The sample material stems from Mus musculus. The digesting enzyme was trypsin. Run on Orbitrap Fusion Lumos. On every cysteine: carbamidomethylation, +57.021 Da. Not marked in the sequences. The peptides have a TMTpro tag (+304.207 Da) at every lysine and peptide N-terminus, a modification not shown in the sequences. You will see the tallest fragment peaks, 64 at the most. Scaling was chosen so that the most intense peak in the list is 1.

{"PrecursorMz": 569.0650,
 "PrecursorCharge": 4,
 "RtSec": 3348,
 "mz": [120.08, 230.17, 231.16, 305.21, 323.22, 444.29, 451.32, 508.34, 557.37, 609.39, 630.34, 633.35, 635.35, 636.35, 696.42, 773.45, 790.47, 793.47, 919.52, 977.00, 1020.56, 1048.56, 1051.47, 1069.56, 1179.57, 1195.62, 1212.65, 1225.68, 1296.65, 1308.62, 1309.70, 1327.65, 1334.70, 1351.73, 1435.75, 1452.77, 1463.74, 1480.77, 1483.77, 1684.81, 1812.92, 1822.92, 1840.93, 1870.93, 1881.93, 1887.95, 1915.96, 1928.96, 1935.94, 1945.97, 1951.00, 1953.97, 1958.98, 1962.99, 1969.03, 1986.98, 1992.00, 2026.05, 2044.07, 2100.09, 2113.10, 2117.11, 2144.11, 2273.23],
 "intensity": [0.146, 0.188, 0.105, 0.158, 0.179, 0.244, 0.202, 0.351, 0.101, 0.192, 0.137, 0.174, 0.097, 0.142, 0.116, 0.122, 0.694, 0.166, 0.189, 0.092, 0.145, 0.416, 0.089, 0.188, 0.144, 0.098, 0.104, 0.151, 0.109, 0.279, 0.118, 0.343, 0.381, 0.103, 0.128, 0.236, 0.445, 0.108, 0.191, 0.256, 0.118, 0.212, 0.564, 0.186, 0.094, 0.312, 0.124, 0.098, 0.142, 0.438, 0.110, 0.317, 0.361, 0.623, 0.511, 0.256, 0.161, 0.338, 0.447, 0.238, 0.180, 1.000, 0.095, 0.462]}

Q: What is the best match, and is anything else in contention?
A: RLTDEEFREPSTGK (prob. 99%)

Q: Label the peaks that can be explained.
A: 790.47 is b(4), 2273.23 is precursor, 1463.74 is b(9)-NH3, 1048.56 is b(6), 1334.70 is b(8)-NH3, 508.34 is y(2), 1452.77 is a(9), 1822.92 is b(13), 451.32 is y(1), 609.39 is y(3), 1483.77 is y(10), 919.52 is b(5), 793.47 is y(5), 305.21 is intact tag, 1225.68 is y(8), 120.08 is imm F, 1020.56 is a(6), 773.45 is b(4)-NH3, 1812.92 is y(13), 696.42 is y(4), 1480.77 is b(9), 231.16 is b(1)^2+, 1351.73 is b(8), 557.37 is b(2)-NH3, 1195.62 is b(7)